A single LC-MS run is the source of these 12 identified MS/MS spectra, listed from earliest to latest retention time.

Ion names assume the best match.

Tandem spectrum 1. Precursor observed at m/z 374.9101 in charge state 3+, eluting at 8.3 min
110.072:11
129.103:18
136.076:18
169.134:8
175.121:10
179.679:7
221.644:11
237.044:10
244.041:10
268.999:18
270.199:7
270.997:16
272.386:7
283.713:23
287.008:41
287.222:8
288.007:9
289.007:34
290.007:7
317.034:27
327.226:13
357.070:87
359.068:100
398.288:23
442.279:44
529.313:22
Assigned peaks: 175.12 = y1, 442.28 = y4, 221.64 = y4++, 529.31 = y5, 270.20 = b2, 398.29 = b3
Interpretation: RLKPVSPGLR
Match confidence: 90%
Alternatives: none in contention
Precursor mass error: +4.6 ppm; Matched intensity: 20%; Protein match: Large ribosomal subunit protein uL2m (RML2, P32611); Taxon: Saccharomyces cerevisiae

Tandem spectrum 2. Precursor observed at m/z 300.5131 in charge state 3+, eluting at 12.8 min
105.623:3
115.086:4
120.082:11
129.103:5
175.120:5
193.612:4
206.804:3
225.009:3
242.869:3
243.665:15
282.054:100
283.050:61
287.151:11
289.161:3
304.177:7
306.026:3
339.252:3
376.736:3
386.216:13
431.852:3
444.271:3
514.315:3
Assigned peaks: 175.12 = y1, 289.16 = y2, 386.22 = y3, 193.61 = y3++, 376.74 = y6++, 304.18 = b2, 514.32 = b4, 287.15 = b2-NH3, 120.08 = immonium F
Interpretation: FRPLPNR
Match confidence: 99%
Alternatives: none in contention
Precursor mass error: +4.2 ppm; Matched intensity: 22%; Protein match: Dihydrofolate reductase (DFR1, P07807); Taxon: Saccharomyces cerevisiae

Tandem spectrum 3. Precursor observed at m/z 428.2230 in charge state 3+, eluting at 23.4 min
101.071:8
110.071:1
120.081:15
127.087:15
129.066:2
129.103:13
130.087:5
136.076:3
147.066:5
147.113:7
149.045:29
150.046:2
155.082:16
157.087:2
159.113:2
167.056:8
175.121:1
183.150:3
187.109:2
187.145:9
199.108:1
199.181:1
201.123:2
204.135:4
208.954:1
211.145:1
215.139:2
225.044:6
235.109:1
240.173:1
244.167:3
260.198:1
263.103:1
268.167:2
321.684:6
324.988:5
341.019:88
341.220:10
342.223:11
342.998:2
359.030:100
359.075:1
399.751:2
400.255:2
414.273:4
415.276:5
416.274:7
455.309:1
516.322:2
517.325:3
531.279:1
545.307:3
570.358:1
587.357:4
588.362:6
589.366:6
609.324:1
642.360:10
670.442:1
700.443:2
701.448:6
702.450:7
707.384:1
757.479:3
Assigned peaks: 147.11 = y1, 260.20 = y2, 204.14 = y3++, 609.32 = y5, 129.10 = y1-H2O, 130.09 = y1-NH3, 120.08 = immonium F, 136.08 = immonium Y
Interpretation: YKGNNPSDFIK
Match confidence: 90%
Alternatives: none in contention
Precursor mass error: +9.2 ppm; Matched intensity: 10%; Protein match: Putative N-terminal acetyltransferase 2 (NAT2, P37293); Taxon: Saccharomyces cerevisiae

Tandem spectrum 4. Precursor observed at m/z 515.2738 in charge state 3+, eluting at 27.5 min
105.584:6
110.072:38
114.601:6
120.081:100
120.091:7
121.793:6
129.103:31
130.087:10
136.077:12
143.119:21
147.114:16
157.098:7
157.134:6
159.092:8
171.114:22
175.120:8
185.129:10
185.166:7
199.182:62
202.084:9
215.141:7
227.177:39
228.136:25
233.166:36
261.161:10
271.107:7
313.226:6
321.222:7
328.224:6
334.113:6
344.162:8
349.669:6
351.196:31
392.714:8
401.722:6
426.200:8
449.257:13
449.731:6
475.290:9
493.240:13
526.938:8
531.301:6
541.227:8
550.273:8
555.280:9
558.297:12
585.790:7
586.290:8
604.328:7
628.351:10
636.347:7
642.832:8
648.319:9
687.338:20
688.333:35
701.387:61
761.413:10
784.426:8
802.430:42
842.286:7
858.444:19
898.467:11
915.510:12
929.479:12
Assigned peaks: 147.11 = y1, 648.32 = y5, 761.41 = y6, 898.47 = y7, 449.73 = y7++, 493.24 = y8++, 550.27 = y9++, 585.79 = y10++, 261.16 = b2, 129.10 = y1-H2O, 130.09 = y1-NH3, 628.35 = b6-H2O, 233.17 = a2, 110.07 = immonium H, 120.08 = immonium F, 136.08 = immonium Y, 586.29 = y10++ M+1
Interpretation: FLIANSHLSYNHK
Match confidence: 99%
Alternatives: none in contention
Precursor mass error: +3.4 ppm; Matched intensity: 34%; Protein match: Genetic interactor of prohibitin 5, mitochondrial (GEP5, Q12393); Taxon: Saccharomyces cerevisiae

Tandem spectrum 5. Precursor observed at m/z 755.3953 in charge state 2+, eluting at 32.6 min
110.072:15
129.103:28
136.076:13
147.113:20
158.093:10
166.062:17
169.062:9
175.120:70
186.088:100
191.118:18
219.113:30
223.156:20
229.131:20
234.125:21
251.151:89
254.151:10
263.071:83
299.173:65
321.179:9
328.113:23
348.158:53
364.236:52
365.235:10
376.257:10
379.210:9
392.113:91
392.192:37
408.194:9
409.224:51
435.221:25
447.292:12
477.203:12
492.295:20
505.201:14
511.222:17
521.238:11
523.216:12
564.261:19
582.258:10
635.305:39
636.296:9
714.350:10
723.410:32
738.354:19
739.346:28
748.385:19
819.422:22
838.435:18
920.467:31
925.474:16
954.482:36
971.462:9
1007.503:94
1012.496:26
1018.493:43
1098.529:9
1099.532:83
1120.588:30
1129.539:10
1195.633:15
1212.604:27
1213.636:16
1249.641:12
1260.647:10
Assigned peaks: 147.11 = y1, 408.19 = y3, 523.22 = y4, 636.30 = y5, 1018.49 = y9, 251.15 = b2, 364.24 = b3, 492.30 = b4, 1249.64 = b11, 129.10 = y1-H2O, 1129.54 = y10-NH3, 1195.63 = y11-CH4SO, 379.21 = b7-H2O++, 223.16 = a2, 110.07 = immonium H
Interpretation: LHLQPGEVLDM[Oxidation]NK
Match confidence: 99%
Alternatives: none in contention
Precursor mass error: +6.8 ppm; Matched intensity: 20%; Protein match: Large ribosomal subunit protein uL15m (MRPL10, P36520); Taxon: Saccharomyces cerevisiae
Further peaks fit a co-eluting peptide: M[Oxidation]DEISTALAENSSK, charge 2, m/z 756.35; its peaks: 263.07 = b2, 321.18 = y3, 392.11 = b3, 435.22 = y4, 505.20 = b4, 635.31 = y6, 748.39 = y7, 819.42 = y8, 920.47 = y9, 1007.50 = y10, 1120.59 = y11

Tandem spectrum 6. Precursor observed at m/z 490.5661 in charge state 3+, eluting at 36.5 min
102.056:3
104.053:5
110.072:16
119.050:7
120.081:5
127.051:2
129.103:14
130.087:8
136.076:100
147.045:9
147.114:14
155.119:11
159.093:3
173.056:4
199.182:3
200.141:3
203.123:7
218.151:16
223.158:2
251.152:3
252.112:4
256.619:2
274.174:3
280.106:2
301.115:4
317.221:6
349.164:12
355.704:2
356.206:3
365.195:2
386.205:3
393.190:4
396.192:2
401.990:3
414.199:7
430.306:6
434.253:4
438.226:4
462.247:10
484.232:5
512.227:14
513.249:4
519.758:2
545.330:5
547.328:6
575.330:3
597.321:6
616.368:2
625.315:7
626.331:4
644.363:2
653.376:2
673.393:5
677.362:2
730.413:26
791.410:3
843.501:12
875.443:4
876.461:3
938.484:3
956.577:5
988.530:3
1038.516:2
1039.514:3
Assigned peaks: 147.11 = y1, 677.36 = y5, 791.41 = y6, 938.48 = y7, 129.10 = y1-H2O, 130.09 = y1-NH3, 203.12 = a2, 102.06 = immonium E, 104.05 = immonium M, 120.08 = immonium F, 159.09 = immonium W
Interpretation: VMGDEFNWSEKK
Match confidence: 90%
Alternatives: none in contention
Precursor mass error: +7.3 ppm; Matched intensity: 15%; Protein match: Glycerol-3-phosphate dehydrogenase, mitochondrial (GUT2, P32191); Taxon: Saccharomyces cerevisiae
Further peaks fit a co-eluting peptide: YPNHLIGGADLVAK, charge 3, m/z 489.94; its peaks: 218.15 = y2, 317.22 = y3, 512.23 = b4, 545.33 = y5, 616.37 = y6, 730.41 = y8, 956.58 = y10

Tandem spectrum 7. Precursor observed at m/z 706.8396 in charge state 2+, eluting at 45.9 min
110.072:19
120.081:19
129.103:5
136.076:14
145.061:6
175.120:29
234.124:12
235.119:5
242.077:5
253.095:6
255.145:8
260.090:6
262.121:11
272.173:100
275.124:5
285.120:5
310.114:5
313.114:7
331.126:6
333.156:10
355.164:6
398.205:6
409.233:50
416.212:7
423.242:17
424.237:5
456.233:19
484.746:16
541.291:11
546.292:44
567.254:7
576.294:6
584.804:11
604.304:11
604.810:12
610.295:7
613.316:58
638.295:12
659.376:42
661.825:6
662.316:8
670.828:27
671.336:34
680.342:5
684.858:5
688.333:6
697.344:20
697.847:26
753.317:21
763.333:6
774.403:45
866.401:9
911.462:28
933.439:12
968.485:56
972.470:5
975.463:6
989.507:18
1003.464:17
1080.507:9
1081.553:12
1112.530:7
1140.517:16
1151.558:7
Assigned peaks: 763.33 = y6, 933.44 = y8, 1080.51 = y9, 1151.56 = y10, 262.12 = b2, 333.16 = b3, 129.10 = y1-H2O, 234.12 = a2, 110.07 = immonium H, 120.08 = immonium F, 136.08 = immonium Y
Interpretation: NFAFGLYNDSHK
Match confidence: 90%
Alternatives: none in contention
Precursor mass error: +8.9 ppm; Matched intensity: 12%; Protein match: BolA-like protein 1 (BOL1, Q3E793); Taxon: Saccharomyces cerevisiae

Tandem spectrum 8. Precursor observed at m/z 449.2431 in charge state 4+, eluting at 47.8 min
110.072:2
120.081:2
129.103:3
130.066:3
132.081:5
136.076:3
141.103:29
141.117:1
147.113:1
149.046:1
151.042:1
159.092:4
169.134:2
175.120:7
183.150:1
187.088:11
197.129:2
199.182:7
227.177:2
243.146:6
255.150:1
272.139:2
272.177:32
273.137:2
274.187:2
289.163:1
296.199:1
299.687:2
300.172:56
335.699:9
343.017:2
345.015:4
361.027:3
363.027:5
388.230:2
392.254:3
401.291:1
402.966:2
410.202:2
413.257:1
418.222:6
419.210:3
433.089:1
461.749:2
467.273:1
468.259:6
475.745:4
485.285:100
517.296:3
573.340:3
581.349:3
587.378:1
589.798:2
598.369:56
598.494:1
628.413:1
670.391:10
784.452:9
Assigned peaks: 175.12 = y1, 274.19 = y2, 388.23 = y3, 485.29 = y4, 243.15 = y4++, 598.37 = y5, 299.69 = y5++, 467.27 = y4-H2O, 468.26 = y4-NH3, 581.35 = y5-NH3, 573.34 = b5-CH4SO, 120.08 = immonium F
Interpretation: FM[Oxidation]TKLDQAPFIPNVR isolated at M+1
Match confidence: 85%
Alternatives: none in contention
Matched intensity: 43%

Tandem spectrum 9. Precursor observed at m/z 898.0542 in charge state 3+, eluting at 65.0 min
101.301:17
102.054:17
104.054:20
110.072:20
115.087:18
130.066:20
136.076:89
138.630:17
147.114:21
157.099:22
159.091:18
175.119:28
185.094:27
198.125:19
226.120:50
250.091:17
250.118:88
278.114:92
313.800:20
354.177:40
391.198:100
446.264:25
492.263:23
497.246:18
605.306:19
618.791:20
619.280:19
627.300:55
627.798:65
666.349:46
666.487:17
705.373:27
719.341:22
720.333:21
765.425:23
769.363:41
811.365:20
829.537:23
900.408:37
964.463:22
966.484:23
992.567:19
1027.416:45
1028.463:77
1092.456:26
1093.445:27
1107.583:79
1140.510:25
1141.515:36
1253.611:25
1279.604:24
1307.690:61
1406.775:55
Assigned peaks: 175.12 = y1, 492.26 = y4, 769.36 = y6, 900.41 = y7, 1028.46 = y8, 627.30 = y10++, 719.34 = y12++, 185.09 = b2, 705.37 = y6-CH4SO, 618.79 = y10-NH3++, 157.10 = a2, 354.18 = internal PQQ, 102.05 = immonium E, 104.05 = immonium M, 136.08 = immonium Y, 159.09 = immonium W, 627.80 = y10++ M+1
Interpretation: SPDSNEFWEYPSPQQMYNAM[Oxidation]VR
Match confidence: 90%
Alternatives: none in contention
Precursor mass error: +1.4 ppm; Matched intensity: 34%; Protein match: Holocytochrome-c synthase (CYC3, P06182); Taxon: Saccharomyces cerevisiae

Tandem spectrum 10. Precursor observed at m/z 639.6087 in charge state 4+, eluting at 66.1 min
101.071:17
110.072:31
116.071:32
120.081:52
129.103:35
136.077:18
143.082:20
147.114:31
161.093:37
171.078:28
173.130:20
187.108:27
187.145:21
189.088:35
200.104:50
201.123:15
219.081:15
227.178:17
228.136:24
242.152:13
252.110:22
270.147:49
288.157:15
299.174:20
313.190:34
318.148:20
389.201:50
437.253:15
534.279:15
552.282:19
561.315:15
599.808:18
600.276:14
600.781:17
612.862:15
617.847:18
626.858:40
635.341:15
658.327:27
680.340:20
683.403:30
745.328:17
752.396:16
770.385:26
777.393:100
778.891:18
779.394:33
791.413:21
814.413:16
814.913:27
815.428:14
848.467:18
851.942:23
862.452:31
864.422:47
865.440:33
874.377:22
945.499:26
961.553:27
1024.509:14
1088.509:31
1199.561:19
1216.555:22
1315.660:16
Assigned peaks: 437.25 = y3, 552.28 = y4, 680.34 = y5, 777.39 = y6, 389.20 = y6++, 864.42 = y7, 252.11 = b2, 626.86 = b11++, 683.40 = b12++, 561.32 = b10-H2O++, 617.85 = b11-H2O++, 313.19 = internal SKP, 101.07 = immonium Q, 110.07 = immonium H, 120.08 = immonium F, 136.08 = immonium Y
Interpretation: HNFLTSKPTLILLNVSPQDYVR
Match confidence: 90%
Alternatives: none in contention
Precursor mass error: +5.8 ppm; Matched intensity: 32%; Protein match: Obg-like ATPase homolog (YLF2, P38746); Taxon: Saccharomyces cerevisiae

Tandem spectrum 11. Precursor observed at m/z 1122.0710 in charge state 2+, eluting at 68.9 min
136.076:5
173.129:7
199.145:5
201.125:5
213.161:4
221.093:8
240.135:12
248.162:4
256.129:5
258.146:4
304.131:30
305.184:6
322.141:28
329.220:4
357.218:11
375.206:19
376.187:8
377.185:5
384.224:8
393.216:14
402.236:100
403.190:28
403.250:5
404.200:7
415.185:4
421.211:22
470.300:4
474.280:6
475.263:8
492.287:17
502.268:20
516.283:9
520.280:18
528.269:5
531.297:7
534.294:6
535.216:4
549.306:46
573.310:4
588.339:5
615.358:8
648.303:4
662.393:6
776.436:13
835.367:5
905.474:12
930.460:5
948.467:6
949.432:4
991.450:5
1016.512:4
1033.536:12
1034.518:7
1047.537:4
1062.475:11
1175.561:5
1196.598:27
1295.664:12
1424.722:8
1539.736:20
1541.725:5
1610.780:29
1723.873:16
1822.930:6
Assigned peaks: 248.16 = y2, 305.18 = y3, 402.24 = y4, 549.31 = y5, 662.39 = y6, 776.44 = y7, 905.47 = y8, 1033.54 = y9, 1196.60 = y10, 1295.66 = y11, 1424.72 = y12, 1539.74 = y13, 1610.78 = y14, 1723.87 = y15, 1822.93 = y16, 221.09 = b2, 322.14 = b3, 421.21 = b4, 520.28 = b5, 948.47 = b9, 1047.54 = b10, 384.22 = y4-H2O, 531.30 = y5-H2O, 1016.51 = y9-NH3, 304.13 = b3-H2O, 502.27 = b5-H2O, 615.36 = b6-H2O, 930.46 = b9-H2O, 393.22 = a4, 492.29 = a5, 173.13 = internal TV-CO, 199.15 = internal VV, 201.13 = internal TV, 213.16 = internal VI, 240.14 = internal GTV-H2O, 256.13 = internal PGT, 258.15 = internal GTV, 357.22 = internal GTVV, 375.21 = internal NIF, 415.19 = internal ADEV, 535.22 = internal YQEN, 136.08 = immonium Y
Interpretation: YGTVVIADEVYQENIFPGTK
Match confidence: 99%
Alternatives: none in contention
Precursor mass error: +5.2 ppm; Matched intensity: 80%; Protein match: Alanine aminotransferase, mitochondrial (ALT1, P52893); Taxon: Saccharomyces cerevisiae

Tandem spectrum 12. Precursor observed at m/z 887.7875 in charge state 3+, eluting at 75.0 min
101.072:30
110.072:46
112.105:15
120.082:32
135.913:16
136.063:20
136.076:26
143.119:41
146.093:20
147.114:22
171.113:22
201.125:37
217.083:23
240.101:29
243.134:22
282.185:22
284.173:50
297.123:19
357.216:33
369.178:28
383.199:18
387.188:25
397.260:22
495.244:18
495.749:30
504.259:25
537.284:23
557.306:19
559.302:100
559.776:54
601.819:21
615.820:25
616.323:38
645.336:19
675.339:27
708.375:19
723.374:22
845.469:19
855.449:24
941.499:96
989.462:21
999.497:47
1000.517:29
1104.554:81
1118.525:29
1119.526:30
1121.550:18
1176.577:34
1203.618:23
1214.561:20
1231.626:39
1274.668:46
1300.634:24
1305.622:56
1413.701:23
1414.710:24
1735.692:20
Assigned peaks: 147.11 = y1, 284.17 = y2, 397.26 = y3, 723.37 = y5, 999.50 = y7, 1300.63 = y10, 1413.70 = y11, 504.26 = b9++, 240.10 = b2-NH3, 297.12 = b3-NH3, 537.28 = b5-H2O, 989.46 = b9-H2O, 495.24 = b9-H2O++, 1118.53 = b10-NH3, 559.78 = b10-NH3++, 1231.63 = b11-NH3, 615.82 = b11-H2O++, 616.32 = b11-NH3++, 101.07 = a1, 110.07 = immonium H, 120.08 = immonium F, 136.08 = immonium Y, 1119.53 = b10-NH3 M+1, 1414.71 = y11 M+1
Interpretation: QQGLQLSHDQIIETAFEYYIHK
Match confidence: 90%
Alternatives: none in contention
Precursor mass error: +6.5 ppm; Matched intensity: 41%; Protein match: Hexaprenyl pyrophosphate synthase, mitochondrial (COQ1, P18900); Taxon: Saccharomyces cerevisiae

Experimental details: Sample: Saccharomyces cerevisiae. The study screens AMPylated (and phosphorylated) proteins in yeast mitochondria from wild-type cells and cells lacking the SelO-family AMPylase Fmp40. Percoll-purified mitochondria from both strains were analysed label-free, alongside Trx3-myc pull-downs from both backgrounds. A role for Atp16 serine 29 modification in ATP synthase coupling was then tested with point mutants. Experimental condition: material: mitochondria; genotype: wild type; method: Orbitrap Exploris 480, DDA positive mode. The enzyme used for digestion was trypsin. Fragmentation was done with HCD.